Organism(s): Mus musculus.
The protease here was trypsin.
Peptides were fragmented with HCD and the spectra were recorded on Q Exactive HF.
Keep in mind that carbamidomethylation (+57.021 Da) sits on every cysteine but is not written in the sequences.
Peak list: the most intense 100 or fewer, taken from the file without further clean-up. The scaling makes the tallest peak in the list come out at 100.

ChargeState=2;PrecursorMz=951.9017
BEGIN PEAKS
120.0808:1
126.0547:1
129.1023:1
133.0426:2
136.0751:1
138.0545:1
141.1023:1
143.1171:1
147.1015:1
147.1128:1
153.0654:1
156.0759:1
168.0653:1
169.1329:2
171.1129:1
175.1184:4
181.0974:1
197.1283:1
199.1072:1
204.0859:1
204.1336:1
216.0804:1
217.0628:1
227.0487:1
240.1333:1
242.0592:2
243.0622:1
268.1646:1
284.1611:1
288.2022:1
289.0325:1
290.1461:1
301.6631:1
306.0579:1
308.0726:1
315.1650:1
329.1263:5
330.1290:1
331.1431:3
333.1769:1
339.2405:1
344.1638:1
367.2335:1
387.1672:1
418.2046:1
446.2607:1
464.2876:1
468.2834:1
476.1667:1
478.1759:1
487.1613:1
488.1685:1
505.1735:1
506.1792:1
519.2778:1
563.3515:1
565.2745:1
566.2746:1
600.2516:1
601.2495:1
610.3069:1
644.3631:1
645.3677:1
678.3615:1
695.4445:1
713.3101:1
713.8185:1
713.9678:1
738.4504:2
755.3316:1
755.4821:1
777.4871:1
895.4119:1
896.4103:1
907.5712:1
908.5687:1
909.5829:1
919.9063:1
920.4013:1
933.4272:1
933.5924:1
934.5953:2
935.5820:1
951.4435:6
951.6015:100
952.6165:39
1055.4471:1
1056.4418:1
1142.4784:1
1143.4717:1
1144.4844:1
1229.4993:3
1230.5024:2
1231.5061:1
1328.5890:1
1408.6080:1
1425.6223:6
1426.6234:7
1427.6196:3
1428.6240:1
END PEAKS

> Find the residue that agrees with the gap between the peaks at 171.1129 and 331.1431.
The gap amounts to 160.0302; the matching residue is cysteine (C) with carbamidomethylation at residue mass 160.0306.

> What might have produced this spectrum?
GLCM(ox)PVSSCGCIFQDR (99%)

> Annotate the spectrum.
- Imm-F, 120.0808
- Imm-C(cam), 133.0426
- a2, 143.1171
- b2, 171.1129
- y1, 175.1184
- PVS internal, 284.1611
- y2, 290.1461
- b3, 331.1431
- M(ox)PV internal, 344.1638
- y3, 418.2046
- b4, 478.1759
- y4, 565.2745
- y4 iso1, 566.2746
- y5, 678.3615
- y12++, 713.3101
- y12++ iso1, 713.8185
- y7, 895.4119
- y7 iso1, 896.4103
- precursor-CH4SO++, 919.9063
- precursor-CH4SO++ iso1, 920.4013
- y8, 1055.4471
- y8 iso1, 1056.4418
- y9, 1142.4784
- y9 iso1, 1143.4717
- y9 iso2, 1144.4844
- y10, 1229.4993
- y10 iso1, 1230.5024
- y10 iso2, 1231.5061
- y11, 1328.5890
- y12-NH3, 1408.6080
- y12, 1425.6223
- y12 iso1, 1426.6234
- y12 iso2, 1427.6196
- y12 iso3, 1428.6240

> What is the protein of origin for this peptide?
Mucin-2 (Fcgbpl1, E9PVG8), residues 375 to 390.

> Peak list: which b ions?
b2, b3 and b4.

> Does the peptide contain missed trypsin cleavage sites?
There are none.